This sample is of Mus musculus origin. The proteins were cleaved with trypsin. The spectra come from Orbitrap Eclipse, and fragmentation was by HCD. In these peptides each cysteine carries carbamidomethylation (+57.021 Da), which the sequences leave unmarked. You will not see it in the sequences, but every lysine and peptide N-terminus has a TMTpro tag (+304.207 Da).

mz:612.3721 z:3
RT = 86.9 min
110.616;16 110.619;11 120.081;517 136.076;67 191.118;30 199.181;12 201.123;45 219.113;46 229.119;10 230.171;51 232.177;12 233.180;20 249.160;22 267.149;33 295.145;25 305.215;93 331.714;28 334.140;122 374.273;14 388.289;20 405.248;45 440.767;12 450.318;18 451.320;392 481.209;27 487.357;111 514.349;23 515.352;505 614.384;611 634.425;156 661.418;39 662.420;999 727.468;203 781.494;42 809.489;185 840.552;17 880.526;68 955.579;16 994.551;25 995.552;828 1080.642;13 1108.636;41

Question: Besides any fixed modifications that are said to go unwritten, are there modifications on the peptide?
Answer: The answer is no.

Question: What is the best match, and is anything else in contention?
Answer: PLFFADILYK 99%

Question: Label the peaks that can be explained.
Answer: immonium F 120.081 | immonium Y 136.076 | int. FA-CO 191.118 | int. DI-CO 201.123 | int. FA 219.113 | int. DI 229.119 | int. FF-CO 267.149 | int. FF 295.145 | tag ion 305.215 | int. FAD 334.140 | a1 374.273 | y1 451.320 | int. FFAD 481.209 | a2 487.357 | b2 515.352 | y2 614.384 | a3 634.425 | b3 662.420 | y3 727.468 | a4 781.494 | b4 809.489 | y4 840.552 | b5 880.526 | y5 955.579 | b6 995.552 | a7 1080.642 | b7 1108.636

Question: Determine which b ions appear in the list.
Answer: b2, b3, b4, b5, b6 and b7.

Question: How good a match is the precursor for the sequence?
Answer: Computed m/z 612.3703, giving +3.0 ppm error.

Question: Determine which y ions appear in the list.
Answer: y1, y2, y3, y4 and y5.